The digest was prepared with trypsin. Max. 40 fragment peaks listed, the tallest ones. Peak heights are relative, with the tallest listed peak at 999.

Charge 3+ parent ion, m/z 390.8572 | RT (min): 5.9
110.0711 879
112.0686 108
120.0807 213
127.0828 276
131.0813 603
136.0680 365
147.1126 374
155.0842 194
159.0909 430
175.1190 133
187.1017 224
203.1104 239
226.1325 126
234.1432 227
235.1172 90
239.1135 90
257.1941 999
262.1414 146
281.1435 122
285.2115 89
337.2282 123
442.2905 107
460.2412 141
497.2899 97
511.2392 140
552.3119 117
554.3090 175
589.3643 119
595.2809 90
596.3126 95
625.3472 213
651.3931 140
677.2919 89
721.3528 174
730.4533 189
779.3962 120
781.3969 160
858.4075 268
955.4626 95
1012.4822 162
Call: SAGPHFNPESK
Probability correct: 0.99
Not ruled out: none in contention
Modifications: none | Theoretical neutral mass: 1169.5465 Da | Error: +2.8 ppm | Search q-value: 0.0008 | Neutral mass: 1169.550 Da | Peptide ends: one end was not made by the enzyme | Stretches of unproven order: S1-A2, F6-N7, P8-E9
Labelled peaks:
110.0711 879 immonium H
112.0686 108 none
120.0807 213 immonium F
127.0828 276 none
131.0813 603 a2+
136.0680 365 none
147.1126 374 y1+
155.0842 194 none
159.0909 430 none
175.1190 133 none
187.1017 224 none
203.1104 239 none
226.1325 126 none
234.1432 227 y2+
235.1172 90 none
239.1135 90 none
257.1941 999 none
262.1414 146 none
281.1435 122 none
285.2115 89 none
337.2282 123 none
442.2905 107 none
460.2412 141 y4+
497.2899 97 none
511.2392 140 none
552.3119 117 none
554.3090 175 none
589.3643 119 none
595.2809 90 none
596.3126 95 none
625.3472 213 none
651.3931 140 none
677.2919 89 none
721.3528 174 y6+
730.4533 189 none
779.3962 120 none
781.3969 160 none
858.4075 268 y7+
955.4626 95 y8+
1012.4822 162 y9+